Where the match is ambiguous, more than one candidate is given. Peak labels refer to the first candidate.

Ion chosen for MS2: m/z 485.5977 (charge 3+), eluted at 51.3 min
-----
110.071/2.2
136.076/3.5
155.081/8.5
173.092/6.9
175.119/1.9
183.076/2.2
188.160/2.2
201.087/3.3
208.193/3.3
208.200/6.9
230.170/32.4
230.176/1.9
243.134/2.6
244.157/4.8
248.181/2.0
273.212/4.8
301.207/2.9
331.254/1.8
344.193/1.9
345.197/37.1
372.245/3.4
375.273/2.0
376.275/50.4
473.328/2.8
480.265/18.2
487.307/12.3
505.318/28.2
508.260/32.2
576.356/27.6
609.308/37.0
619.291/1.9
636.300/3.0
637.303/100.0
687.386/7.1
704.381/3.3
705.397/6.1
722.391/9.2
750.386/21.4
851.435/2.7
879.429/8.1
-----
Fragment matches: y(1) 376.275; y(2) 505.318; y(3) 576.356; y(4) 705.397; b(1) 345.197; b(2) 508.260; b(3) 637.303; b(4) 750.386; b(5) 879.429; y(2)-18 487.307; y(2)-18(2+) 244.157; y(4)-18 687.386; y(4)-18(2+) 344.193; b(3)-18 619.291; a(2) 480.265; a(3) 609.308; a(4) 722.391; a(5) 851.435; internal EA-28 173.092; internal EA-18 183.076; internal EA 201.087; internal EL 243.134; immonium Y 136.076; tag ion 230.170
Top candidate: (tmt)-DYELEAEK(tmt)
Probability: 99%
Modified residues: a TMT 6/10/11-plex tag on the N-terminus and a TMT 6/10/11-plex tag on K8; Elemental formula: C59[13C]8H105N11[15N]2O22; Calculated mass: 1453.7706 Da; Precursor error: +0.4 ppm; Bonds covered: 7 of 7; From protein: Periplakin (PPL, O60437); Protein positions: 800-807; Organism: Homo sapiens; Precursor neutral mass: 1453.771 Da

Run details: Source species: Homo sapiens. Conditions of this sample: run type: fraction series; material: cells; fraction: 1. The enzyme used for digestion was trypsin. Peptides were fragmented with HCD and the spectra were recorded on Q Exactive HF.